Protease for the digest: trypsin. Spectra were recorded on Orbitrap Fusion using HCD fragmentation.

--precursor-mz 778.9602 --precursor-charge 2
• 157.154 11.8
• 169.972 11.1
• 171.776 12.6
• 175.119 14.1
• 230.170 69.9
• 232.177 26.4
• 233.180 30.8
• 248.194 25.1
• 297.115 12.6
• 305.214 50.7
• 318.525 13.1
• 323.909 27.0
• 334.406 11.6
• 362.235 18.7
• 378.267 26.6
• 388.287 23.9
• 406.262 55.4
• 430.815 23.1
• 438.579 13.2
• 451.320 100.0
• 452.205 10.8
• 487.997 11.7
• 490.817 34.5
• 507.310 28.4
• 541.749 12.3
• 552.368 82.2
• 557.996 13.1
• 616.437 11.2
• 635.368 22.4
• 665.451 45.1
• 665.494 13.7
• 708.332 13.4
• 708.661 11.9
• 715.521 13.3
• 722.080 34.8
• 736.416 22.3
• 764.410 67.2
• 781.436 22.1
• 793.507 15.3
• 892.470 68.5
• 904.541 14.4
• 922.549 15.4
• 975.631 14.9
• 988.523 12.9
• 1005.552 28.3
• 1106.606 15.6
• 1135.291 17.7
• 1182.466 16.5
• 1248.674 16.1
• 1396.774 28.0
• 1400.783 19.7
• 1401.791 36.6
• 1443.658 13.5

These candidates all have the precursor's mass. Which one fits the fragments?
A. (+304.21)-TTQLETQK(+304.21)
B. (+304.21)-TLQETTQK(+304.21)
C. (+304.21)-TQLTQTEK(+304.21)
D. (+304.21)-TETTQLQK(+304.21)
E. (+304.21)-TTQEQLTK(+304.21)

Option E, (+304.21)-TTQEQLTK(+304.21).

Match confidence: very strong
Peak labels:
305.214  cleaved tag
378.267  a1
406.262  b1
451.320  y1
507.310  b2
552.368  y2
635.368  b3
665.451  y3
736.416  a4
764.410  b4
793.507  y4
892.470  b5
904.541  y5-H2O
922.549  y5
988.523  b6-NH3
1005.552  b6
1106.606  b7